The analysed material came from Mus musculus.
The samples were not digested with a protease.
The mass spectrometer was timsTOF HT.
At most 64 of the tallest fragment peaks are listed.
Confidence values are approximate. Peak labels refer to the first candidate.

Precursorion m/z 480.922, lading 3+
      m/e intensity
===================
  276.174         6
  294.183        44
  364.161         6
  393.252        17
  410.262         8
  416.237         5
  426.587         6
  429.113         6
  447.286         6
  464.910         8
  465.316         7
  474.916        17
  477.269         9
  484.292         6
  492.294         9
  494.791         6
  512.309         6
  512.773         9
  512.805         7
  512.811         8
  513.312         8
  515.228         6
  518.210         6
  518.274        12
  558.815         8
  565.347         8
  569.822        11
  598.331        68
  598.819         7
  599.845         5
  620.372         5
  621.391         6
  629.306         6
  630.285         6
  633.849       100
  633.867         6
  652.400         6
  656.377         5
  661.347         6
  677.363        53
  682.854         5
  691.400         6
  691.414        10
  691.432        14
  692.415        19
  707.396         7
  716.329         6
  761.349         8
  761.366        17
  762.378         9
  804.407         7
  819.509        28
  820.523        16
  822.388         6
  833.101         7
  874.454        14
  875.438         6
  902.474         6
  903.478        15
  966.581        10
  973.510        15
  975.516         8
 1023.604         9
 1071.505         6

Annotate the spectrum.
y2-H2O at 276.17, y2 at 294.18, y3 at 393.25, y7^2+ at 410.26, precursor-H2O^3+ at 474.92, y9^2+ at 512.31, y9^2+ iso1 at 512.81, y9^2+ iso2 at 513.31, y10^2+ at 569.82, y11^2+ at 598.33, y5 at 620.37, y12^2+ at 633.85, y13^2+ at 677.36, y6 at 691.41, y7 at 819.51, y8 at 966.58, y9 at 1023.60

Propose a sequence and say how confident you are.
SSAGDGFKANLVFK (prob. 0.99)

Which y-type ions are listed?
y2, y3, y5, y6, y7, y8, y9, y10, y11, y12 and y13.